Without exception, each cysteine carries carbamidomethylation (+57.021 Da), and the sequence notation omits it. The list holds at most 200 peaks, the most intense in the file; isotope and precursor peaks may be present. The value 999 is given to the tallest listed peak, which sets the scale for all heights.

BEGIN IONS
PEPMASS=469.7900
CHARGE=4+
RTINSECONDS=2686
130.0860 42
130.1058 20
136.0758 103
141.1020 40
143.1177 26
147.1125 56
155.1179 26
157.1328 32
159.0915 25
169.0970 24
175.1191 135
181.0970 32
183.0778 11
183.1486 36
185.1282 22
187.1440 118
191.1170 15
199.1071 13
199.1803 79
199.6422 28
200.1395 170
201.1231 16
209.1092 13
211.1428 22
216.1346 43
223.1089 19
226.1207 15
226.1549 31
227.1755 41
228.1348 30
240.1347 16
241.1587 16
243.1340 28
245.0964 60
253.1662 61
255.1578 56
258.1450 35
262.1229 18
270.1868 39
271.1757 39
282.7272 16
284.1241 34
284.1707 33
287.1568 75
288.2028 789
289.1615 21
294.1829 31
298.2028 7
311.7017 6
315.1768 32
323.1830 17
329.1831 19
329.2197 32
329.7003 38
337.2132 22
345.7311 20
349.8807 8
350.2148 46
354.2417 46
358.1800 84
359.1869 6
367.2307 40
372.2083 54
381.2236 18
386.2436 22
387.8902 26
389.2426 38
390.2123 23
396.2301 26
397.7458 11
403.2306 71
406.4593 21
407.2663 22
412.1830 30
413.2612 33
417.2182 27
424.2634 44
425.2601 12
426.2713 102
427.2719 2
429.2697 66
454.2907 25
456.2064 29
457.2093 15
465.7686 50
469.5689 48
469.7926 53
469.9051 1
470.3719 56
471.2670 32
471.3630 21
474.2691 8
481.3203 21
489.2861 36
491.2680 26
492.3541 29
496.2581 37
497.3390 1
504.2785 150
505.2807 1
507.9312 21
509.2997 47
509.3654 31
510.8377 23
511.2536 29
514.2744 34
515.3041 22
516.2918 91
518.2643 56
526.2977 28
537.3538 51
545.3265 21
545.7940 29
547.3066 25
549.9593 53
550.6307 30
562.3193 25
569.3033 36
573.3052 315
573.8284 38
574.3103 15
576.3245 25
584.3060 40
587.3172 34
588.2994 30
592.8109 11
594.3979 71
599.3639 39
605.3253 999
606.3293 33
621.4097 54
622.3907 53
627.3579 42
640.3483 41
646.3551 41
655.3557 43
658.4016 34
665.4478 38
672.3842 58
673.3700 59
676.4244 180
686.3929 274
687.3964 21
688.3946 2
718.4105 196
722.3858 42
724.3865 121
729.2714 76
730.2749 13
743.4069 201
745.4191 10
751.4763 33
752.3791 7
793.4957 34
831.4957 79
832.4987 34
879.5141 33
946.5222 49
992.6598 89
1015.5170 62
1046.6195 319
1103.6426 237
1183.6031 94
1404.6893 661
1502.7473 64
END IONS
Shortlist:
  LRPGLKELLLPKDDIR, 99%
Elemental formula: C85H150N24O23; Precursor mass error: +0.2 ppm; Matched intensity: 18%; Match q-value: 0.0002; Protein match: Large ribosomal subunit protein uL5m (CAALFM_C207680WA, A0A1D8PHY2); Species: Candida albicans; Neutral mass: 1875.131 Da
Assignments:
175.1191	y1 +R
288.2028	y2 +I
403.2306	y3 +D
518.2643	y4 +D
646.3551	y5 +K
743.4069	y6 +P
372.2083	y6^2
424.2634	b4
537.3538	b5 +L
665.4478	b6 +K
397.7458	b7^2 +E
454.2907	b8^2 +L
510.8377	b9^2 +L
271.1757	y2-NH3
253.1662	b2-NH3
350.2148	b3-NH3
389.2426	b7-NH3^2
469.7926	prec^4

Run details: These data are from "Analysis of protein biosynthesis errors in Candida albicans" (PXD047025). Sample: Candida albicans. Recorded for this sample: strain: T0; genotype: wild type; material: cells; medium: YPD; time: exponential phase (OD 1.0-1.5). enzyme=trypsin. The instrument used was Q Exactive.